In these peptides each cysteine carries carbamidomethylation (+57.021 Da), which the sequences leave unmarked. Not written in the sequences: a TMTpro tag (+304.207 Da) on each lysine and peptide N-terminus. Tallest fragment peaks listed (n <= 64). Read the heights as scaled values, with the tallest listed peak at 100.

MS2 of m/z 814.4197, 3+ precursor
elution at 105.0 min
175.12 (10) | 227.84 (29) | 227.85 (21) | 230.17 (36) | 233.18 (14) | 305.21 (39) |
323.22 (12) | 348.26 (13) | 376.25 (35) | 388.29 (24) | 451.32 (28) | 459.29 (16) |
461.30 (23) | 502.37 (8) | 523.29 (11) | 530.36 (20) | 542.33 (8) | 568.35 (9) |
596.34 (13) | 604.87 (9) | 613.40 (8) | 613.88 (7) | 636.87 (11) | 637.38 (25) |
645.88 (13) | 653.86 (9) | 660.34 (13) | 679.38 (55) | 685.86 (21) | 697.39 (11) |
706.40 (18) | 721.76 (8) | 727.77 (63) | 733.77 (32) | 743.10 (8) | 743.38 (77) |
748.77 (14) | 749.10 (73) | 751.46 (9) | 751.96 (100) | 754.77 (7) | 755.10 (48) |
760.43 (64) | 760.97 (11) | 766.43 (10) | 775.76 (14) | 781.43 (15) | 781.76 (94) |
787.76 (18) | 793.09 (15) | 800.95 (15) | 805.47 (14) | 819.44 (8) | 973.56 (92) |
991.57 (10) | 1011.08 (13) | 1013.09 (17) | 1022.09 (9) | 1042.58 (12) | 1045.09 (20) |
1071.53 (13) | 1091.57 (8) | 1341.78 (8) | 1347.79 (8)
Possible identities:
1. AM[+15.9949]HT[+79.9663]PKPAVS[+79.9663]GEK, confident, 99%
PTMs: oxidation on M2, phosphorylation on T4 and phosphorylation on S10
Calculated monoisotopic mass: 2440.2408 Da
Explained intensity: 45%
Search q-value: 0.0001
From protein: Proliferation marker protein Ki-67 (MKI67, P46013)
Protein positions: 1537-1549
Protein's organism: Homo sapiens
Order not fixed by the main ion series: P5-K6, P7-V9, G11-E12
Peaks accounted for:
451.32	y1 +K
637.38	y3 +GE
1071.53	y7
800.95	y9++ +PK
376.25	b1 +A
523.29	b2 +M[+15.9949]
660.34	b3 +H
685.86	b6++ +T[+79.9663]PK
819.44	b9++ +PAV
706.40	y4-H3PO4
805.47	y5-H3PO4
973.56	y7-H3PO4
751.96	y9-H3PO4++
459.29	b2-CH4SO
596.34	b3-CH4SO
743.38	b4-H3PO4
636.87	b6-H3PO4++
348.26	a1
781.76	p-H3PO4+++
793.09	p-CH4SO+++
305.21	cleaved tag

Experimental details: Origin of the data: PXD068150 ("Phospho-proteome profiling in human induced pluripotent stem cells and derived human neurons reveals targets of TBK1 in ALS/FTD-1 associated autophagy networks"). Species: Homo sapiens. Sample details: method: TMTpro 18-plex, Orbitrap HCD MS2. Proteins were digested with trypsin. Fragmentation by HCD.